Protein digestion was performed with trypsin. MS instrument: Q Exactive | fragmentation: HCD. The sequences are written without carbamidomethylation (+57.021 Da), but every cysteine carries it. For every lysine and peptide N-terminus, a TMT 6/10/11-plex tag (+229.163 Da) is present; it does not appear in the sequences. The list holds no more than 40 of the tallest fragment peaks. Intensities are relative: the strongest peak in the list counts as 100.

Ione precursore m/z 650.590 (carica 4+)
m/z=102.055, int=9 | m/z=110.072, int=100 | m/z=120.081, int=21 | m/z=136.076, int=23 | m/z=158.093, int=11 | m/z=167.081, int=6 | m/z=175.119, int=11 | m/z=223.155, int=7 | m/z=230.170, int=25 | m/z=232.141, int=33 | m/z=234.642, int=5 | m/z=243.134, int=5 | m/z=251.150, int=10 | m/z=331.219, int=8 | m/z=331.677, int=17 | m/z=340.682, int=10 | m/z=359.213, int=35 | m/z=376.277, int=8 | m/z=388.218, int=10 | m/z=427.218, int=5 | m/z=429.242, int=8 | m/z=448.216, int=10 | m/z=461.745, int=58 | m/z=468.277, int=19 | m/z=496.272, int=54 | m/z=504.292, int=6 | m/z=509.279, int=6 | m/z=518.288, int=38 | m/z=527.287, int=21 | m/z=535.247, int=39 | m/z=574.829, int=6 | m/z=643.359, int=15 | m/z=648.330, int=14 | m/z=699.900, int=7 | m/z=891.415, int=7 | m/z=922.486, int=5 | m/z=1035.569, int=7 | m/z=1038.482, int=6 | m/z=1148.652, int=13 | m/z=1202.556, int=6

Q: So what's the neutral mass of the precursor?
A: 2598.331 Da; that is (m/z − 1.00728) times 4.

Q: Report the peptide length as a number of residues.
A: A total of 20 residues.

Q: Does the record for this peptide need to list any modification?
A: None to report.

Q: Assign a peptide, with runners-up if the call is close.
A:
  EHPSLELLHLYFNELSSEGR: firm, 99%

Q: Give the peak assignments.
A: 102.055 (immonium E), 110.072 (immonium H), 120.081 (immonium F), 136.076 (immonium Y), 158.093 (y1-NH3), 175.119 (y1), 223.155 (int LH-CO), 230.170 (cleaved tag), 232.141 (y2), 243.134 (int LE), 251.150 (int LH), 331.219 (a1), 331.677 (b4-H2O++), 340.682 (b4++), 359.213 (b1), 388.218 (b5-H2O++), 427.218 (int PSLE), 429.242 (b9+++), 448.216 (y4), 461.745 (b6++), 468.277 (a2), 496.272 (b2), 509.279 (b7-H2O++), 518.288 (b7++), 535.247 (y5), 574.829 (b8++), 643.359 (b9++), 648.330 (y6), 699.900 (b10++), 891.415 (y8), 922.486 (b6), 1035.569 (b7), 1038.482 (y9), 1148.652 (b8)